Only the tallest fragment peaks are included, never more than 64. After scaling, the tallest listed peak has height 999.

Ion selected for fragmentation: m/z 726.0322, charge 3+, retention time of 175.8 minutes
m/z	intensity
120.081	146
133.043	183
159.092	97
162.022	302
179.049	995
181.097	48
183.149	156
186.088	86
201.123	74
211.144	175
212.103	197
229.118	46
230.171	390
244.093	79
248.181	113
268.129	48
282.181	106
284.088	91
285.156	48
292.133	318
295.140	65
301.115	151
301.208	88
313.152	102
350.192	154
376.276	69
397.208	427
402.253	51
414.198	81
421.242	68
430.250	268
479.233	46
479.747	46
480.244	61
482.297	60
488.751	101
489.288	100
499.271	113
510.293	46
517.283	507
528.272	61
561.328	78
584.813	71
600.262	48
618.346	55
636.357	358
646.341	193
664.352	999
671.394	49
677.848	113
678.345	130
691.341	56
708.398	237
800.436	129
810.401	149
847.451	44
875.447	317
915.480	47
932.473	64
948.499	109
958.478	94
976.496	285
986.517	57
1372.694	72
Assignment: (tmt)-AESFPNTPLADLGQDVIC(cam) - 99%
Modifications: a TMT 6/10/11-plex tag on the N-terminus and carbamidomethylation on C18
Chemical formula: C92[13C]4H151N22[15N]O32S
Mass error: +1.2 ppm
Intensity explained: 73%
From protein: Mucin-5AC (MUC5AC, P98088)
Organism: Homo sapiens
Neutral mass: 2175.075 Da
Termini: one end was not made by the enzyme
Identified fragments: 120.08 [immonium F]; 133.04 [immonium C(cam)]; 179.05 [y1]; 183.15 [internal-PL-CO]; 186.09 [internal-GQ]; 201.12 [internal-DL-CO]; 211.14 [internal-PL]; 212.10 [internal-PN]; 229.12 [internal-DL]; 230.17 [tag ion]; 244.09 [internal-QD]; 282.18 [internal-PLA]; 292.13 [y2]; 295.14 [internal-PNT-H2O]; 301.12 [internal-GQD]; 301.21 [b1]; 313.15 [internal-PNT]; 397.21 [internal-PLAD]; 402.25 [a2]; 414.20 [internal-DLGQ]; 430.25 [b2]; 489.29 [a3]; 499.27 [b3-H2O]; 510.29 [internal-PLADL]; 517.28 [b3]; 636.36 [a4]; 646.34 [b4-H2O]; 664.35 [b4]; 847.45 [a6]; 875.45 [b6]; 948.50 [a7]; 958.48 [b7-H2O]; 976.50 [b7]; 1372.69 [b11]

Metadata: The sample was taken from Homo sapiens. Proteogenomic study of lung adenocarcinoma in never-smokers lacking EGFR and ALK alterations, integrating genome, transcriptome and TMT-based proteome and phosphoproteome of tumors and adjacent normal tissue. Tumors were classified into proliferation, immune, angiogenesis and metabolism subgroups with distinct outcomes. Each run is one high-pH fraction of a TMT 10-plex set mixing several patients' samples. Sample conditions: material: lung tissue; clinical group: never-smoker lung adenocarcinoma without EGFR or ALK alteration; extract: tryptic peptides, high-pH reversed-phase fraction, global proteome; fraction: 5. Protease: trypsin. MS2 spectra: HCD, acquired on Q Exactive.